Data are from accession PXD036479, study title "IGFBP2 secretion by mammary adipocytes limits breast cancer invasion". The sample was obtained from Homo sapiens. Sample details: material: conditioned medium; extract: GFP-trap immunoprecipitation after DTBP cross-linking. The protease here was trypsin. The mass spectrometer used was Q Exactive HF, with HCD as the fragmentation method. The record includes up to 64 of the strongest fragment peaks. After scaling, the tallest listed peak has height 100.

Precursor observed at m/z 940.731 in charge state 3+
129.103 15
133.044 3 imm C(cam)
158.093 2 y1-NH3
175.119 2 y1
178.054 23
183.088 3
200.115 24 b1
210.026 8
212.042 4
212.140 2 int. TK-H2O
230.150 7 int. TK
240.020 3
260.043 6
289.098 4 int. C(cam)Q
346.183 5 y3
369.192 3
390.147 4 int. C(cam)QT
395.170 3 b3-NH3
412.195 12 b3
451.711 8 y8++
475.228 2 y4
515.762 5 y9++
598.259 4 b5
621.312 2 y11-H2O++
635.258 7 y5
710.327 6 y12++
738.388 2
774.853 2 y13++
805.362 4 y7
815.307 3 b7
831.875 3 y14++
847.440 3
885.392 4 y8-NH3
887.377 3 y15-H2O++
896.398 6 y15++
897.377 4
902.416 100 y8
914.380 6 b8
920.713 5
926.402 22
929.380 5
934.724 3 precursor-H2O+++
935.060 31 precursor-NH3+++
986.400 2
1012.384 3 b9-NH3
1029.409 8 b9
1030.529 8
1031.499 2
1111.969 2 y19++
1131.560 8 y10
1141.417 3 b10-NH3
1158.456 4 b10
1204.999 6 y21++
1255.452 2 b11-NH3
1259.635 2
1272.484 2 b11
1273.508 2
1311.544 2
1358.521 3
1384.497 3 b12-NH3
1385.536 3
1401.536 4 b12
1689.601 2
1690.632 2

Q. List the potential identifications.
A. (carb)-RPDGEGC(cam)VDENEC(cam)QTKPGIC(cam)ENGR 0.90